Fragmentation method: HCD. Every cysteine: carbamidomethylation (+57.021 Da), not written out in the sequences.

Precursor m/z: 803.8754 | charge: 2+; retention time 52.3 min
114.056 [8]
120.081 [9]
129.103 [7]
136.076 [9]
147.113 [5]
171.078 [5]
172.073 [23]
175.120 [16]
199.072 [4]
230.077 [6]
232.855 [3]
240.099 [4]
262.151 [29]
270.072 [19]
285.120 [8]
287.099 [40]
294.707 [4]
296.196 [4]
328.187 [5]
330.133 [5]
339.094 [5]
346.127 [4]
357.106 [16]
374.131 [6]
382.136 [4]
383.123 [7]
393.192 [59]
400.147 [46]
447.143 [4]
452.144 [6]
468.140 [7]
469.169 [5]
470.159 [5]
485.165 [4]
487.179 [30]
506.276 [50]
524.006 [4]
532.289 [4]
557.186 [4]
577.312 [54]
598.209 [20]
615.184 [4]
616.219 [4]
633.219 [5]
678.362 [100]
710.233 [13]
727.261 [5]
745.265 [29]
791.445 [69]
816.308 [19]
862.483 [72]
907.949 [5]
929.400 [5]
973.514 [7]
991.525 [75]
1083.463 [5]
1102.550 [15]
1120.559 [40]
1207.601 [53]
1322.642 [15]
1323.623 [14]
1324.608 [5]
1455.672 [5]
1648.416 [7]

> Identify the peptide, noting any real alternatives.
(ac)-AGNDSEEALTALMSR
P(correct): 99%

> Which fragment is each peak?
b1 114.06 | b2 171.08 | internal-GN 172.07 | y1 175.12 | internal-ND 230.08 | y2 262.15 | b3 285.12 | internal-GND 287.10 | internal-EEA 330.13 | internal-SEE 346.13 | internal-GNDS 374.13 | b4-H2O 382.14 | b4-NH3 383.12 | y3 393.19 | b4 400.15 | b5-H2O 469.17 | b5-NH3 470.16 | b5 487.18 | y4 506.28 | y5 577.31 | b6-H2O 598.21 | b6 616.22 | y6 678.36 | b7-H2O 727.26 | b7 745.27 | y7 791.45 | b8 816.31 | y8 862.48 | y9-H2O 973.51 | y9 991.53 | b11-H2O 1083.46 | y10-H2O 1102.55 | y10 1120.56 | y11 1207.60 | y12 1322.64

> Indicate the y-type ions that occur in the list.
y1, y2, y3, y4, y5, y6, y7, y8, y9, y10, y11 and y12.